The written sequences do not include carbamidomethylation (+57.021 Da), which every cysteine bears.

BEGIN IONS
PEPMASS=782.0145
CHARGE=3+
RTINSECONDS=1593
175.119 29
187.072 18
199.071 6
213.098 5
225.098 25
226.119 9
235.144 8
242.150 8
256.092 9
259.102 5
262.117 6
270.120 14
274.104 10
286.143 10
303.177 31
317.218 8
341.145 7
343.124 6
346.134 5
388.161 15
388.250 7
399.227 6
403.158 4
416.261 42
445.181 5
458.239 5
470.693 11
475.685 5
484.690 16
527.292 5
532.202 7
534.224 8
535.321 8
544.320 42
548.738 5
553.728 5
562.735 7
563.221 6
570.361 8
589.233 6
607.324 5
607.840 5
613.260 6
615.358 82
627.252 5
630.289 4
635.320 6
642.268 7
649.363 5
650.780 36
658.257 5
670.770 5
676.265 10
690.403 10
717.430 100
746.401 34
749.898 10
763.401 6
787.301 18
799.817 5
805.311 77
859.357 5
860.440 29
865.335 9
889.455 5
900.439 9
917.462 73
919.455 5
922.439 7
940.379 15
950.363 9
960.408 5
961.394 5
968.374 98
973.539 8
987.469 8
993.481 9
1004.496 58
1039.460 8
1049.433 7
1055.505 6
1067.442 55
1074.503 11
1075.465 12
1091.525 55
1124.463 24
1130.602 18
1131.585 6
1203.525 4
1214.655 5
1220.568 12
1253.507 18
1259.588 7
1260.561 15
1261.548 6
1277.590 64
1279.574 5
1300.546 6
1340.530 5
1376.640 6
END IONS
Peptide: SHYGSGSEYVGESSGNMAQLQR - confident
Modifications: none
Chemical formula: C96H146N30O37S
Error: +1.3 ppm
Explained intensity: 71%
Cleavages seen: 19 of 21
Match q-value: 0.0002
Taxon: Psylliodes chrysocephalus
Neutral mass: 2343.022 Da
Assigned peaks:
175.119 y1
187.072 int GE
225.098 b2
242.150 int QL
256.092 int GSE-H2O
259.102 int SGN
274.104 int GSE
303.177 y2
346.134 int SSGN
388.161 b3
403.158 b8++
416.261 y3
445.181 b4
475.685 b9-H2O++
484.690 b9++
527.292 y4-NH3
534.224 b10++
544.320 y4
553.728 b11-H2O++
562.735 b11++
589.233 b6
615.358 y5
627.252 b12++
630.289 y12-H2O++
658.257 b7-H2O
670.770 b13++
676.265 b7
746.401 y6
787.301 b8-H2O
799.817 b16++
805.311 b8
860.440 y7
865.335 b17++
900.439 y8-NH3
917.462 y8
940.379 a9
950.363 b9-H2O
968.374 b9
987.469 y9-NH3
1004.496 y9
1049.433 b10-H2O
1067.442 b10
1074.503 y10-NH3
1091.525 y10
1124.463 b11
1220.568 y11
1253.507 b12
1259.588 y12-H2O
1260.561 y12-NH3
1277.590 y12
1340.530 b13

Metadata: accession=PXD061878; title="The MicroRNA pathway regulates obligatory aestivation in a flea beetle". The material is from Psylliodes chrysocephalus. The sample: material: whole body, adult females (pool of 4). Peptides were produced with trypsin as the protease. Instrument: Q Exactive, HCD.